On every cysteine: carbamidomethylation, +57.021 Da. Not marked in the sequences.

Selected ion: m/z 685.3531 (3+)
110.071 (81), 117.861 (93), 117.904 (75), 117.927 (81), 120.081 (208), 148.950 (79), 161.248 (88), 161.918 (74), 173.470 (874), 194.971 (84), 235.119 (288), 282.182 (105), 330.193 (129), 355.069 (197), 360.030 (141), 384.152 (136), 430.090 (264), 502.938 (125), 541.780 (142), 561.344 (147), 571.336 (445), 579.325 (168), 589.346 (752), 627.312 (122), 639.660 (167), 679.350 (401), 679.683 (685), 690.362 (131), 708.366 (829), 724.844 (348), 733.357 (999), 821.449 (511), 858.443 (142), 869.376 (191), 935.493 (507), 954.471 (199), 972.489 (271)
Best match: HPLAGLPN(deam)GNFNIEEFKR (95%)
Molecular formula: C93H140N26O27
Mass error: -0.3 ppm
Explained intensity: 74%
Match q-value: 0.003
From protein: Translation elongation factor EF-1 gamma subunit (SJAG_02017, B6JZH7)
Residues: 250-267
Organism: Schizosaccharomyces japonicus
Measured neutral mass: 2053.037 Da
Residues whose order the peaks leave open: H1-P2, L3-L6, P7-N8, E15-R18
Marked peaks: y4 (579.325), y5 (708.366), y6 (821.449), y7 (935.493), y8^2+ (541.780), y10^2+ (627.312), y12^2+ (733.357), b2 (235.119), b6 (589.346), b9 (858.443), b10 (972.489), y5-H2O (690.362), y12-NH3^2+ (724.844), b3-H2O (330.193), b6-H2O (571.336), b10-H2O (954.471), p-H2O^3+ (679.350), p-NH3^3+ (679.683), int(PLA) (282.182), int(PN(deam)GN) (384.152), H immonium (110.071), F immonium (120.081)

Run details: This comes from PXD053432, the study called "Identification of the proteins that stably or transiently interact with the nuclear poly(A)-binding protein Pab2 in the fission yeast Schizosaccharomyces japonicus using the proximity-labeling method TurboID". The sample derives from Schizosaccharomyces japonicus. Sample conditions: material: vegetative cells; genotype: Pab2-TurboID fusion; treatment: bait: Pab2-TurboID proximity labeling; extract: streptavidin enrichment of biotinylated proteins. Protease used: trypsin. These are HCD spectra acquired on Orbitrap Fusion.